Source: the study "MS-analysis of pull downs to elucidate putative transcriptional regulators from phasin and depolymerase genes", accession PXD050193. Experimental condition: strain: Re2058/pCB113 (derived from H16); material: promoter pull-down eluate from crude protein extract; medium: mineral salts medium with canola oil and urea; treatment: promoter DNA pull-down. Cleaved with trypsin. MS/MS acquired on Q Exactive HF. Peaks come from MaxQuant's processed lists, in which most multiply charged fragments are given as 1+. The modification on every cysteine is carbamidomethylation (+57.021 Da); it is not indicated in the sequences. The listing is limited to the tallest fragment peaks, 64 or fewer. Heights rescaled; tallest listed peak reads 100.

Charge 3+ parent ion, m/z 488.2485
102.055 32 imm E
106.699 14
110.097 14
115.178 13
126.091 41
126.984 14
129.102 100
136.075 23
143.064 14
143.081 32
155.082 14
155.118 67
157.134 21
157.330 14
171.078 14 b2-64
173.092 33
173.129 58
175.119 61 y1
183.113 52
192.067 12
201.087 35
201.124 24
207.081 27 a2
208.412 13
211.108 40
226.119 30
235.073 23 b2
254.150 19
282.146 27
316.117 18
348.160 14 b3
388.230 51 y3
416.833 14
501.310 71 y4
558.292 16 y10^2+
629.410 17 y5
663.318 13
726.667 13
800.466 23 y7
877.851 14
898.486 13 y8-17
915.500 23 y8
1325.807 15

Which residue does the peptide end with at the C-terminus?
Residue: arginine (R).

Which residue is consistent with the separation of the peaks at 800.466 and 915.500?
With a residue mass of 115.027, aspartate (D) matches the gap of 115.034.

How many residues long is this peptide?
Length: 13 residues.

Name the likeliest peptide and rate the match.
M(ox)SLAEDGNKLNVR
How sure: 0.99

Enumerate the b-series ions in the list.
b2 and b3.